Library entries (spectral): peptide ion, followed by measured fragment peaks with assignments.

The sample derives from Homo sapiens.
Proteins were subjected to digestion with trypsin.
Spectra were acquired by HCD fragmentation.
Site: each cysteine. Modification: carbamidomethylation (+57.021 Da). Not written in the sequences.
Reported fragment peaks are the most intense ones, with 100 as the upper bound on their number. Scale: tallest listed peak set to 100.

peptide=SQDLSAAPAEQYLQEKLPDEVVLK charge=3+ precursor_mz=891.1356
198.088[3.4] b2-H2O
199.072[3.7] b2-NH3
201.124[7.4] internal-LS
213.161[4.7] internal-VL
216.098[45.3] b2
229.118[6.2] internal-DL
244.094[8.1] internal-QD
244.166[3.3]
254.151[2.9]
260.196[7.9] y2
263.103[3.8]
276.171[5.6]
278.816[3.1]
290.906[3.3]
296.087[3.0]
298.140[13.0] internal-PAE
314.098[22.5] b3-NH3
331.126[98.3] b3
359.266[6.5] y3
361.500[3.5]
369.177[3.6] internal-APAE
387.189[3.3] internal-DLSA
394.628[3.4]
409.173[4.3]
416.214[4.8] a4
426.200[18.7] b4-H2O
427.183[6.5] b4-NH3
430.228[3.4]
441.201[6.0] internal-PDEV
444.210[6.0] b4
454.158[5.4]
458.227[4.9]
468.211[4.7]
471.187[4.0]
479.207[3.5]
497.239[4.5]
516.182[4.2]
561.268[4.0]
584.267[6.7] b6-H2O
587.375[11.2] y5
589.263[5.1] internal-PAEQY
591.305[4.0]
621.310[4.3]
645.301[4.1]
655.311[4.7] b7-H2O
656.295[4.1] b7-NH3
662.313[4.0]
673.319[5.8] b7
691.044[4.6]
702.345[13.7] internal-PAEQYL
761.435[6.0]
771.365[11.2]
771.878[3.9]
799.458[39.7] y7
820.915[7.4]
831.409[4.8]
870.948[5.4]
912.545[16.6] y8
913.478[14.5]
985.500[4.4] b18++
1000.051[100.0] y17++
1026.558[19.3] y18-H2O++
1035.568[42.5] y18++
1071.079[23.7] y19++
1114.600[50.0] y20++
1131.532[5.7]
1134.592[5.6]
1171.141[5.3] y21++
1171.640[12.0] y21++ 13C
1200.621[15.6]
1228.655[20.1] y22++
1297.732[16.7] y11
1410.837[6.3] y12
1411.822[5.6]
1453.654[5.3]
1734.441[5.8]
Probability: 0.99

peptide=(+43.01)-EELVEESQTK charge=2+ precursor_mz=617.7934
102.055[38.5] Imm-E
104.053[3.2]
115.087[2.3]
123.471[1.7]
129.066[3.0]
129.102[18.0] y1-H2O
130.086[12.7] y1-NH3
136.076[3.3]
143.118[17.0]
145.061[26.0] a1
147.113[17.5] y1
155.046[2.8]
156.337[1.6]
163.903[1.9]
166.682[2.9]
173.056[100.0] b1
173.342[1.9]
175.119[9.0]
179.049[1.9]
185.165[6.6] internal-LV-CO
193.009[1.8]
194.453[1.9]
197.128[2.7]
204.134[4.6]
213.159[2.8] internal-LV
215.139[5.2] internal-EL-CO
216.098[4.6] internal-SQ
217.080[3.3] internal-ES
229.118[7.1] internal-VE
230.149[4.6] y2-H2O
231.098[5.5] internal-EE-CO
236.135[2.3]
240.099[5.3]
241.082[10.7] internal-EE-H2O
243.134[7.0] internal-EL
248.160[15.4] y2
258.109[2.0]
258.145[2.9]
259.093[13.0] internal-EE
260.197[2.6]
276.157[2.3]
284.087[2.9] b2-H2O
286.566[1.8]
302.098[59.2] b2
303.150[1.7]
310.103[2.9]
327.131[2.6] internal-ESQ-H2O
328.114[2.2]
341.182[2.9]
342.203[2.9] internal-ELV
345.141[2.1] internal-ESQ
352.639[1.7]
354.164[3.0]
358.208[4.3] y3-H2O
359.192[6.3] y3-NH3
369.178[2.0]
370.124[2.4]
376.219[4.4] y3
387.187[8.6] a3
388.134[2.4]
390.961[2.0]
405.112[1.8]
415.182[16.2] b3
428.214[3.9]
429.089[3.8]
438.160[1.9]
445.636[38.6]
445.723[2.3]
446.752[2.0]
463.251[17.1] y4
557.221[3.6]
574.283[6.5] y5-H2O
575.234[3.0]
592.293[15.5] y5
605.303[3.1]
685.316[4.6]
703.328[14.0] y6-H2O
721.337[52.9] y6
734.320[3.3]
774.023[1.9]
802.392[6.7] y7-H2O
820.406[39.7] y7
851.620[1.7]
915.482[2.9] y8-H2O
933.490[12.8] y8
950.784[1.9]
962.441[3.4]
1062.532[8.3] y9
1130.409[1.8]
1144.988[2.1]
Probability: 0.99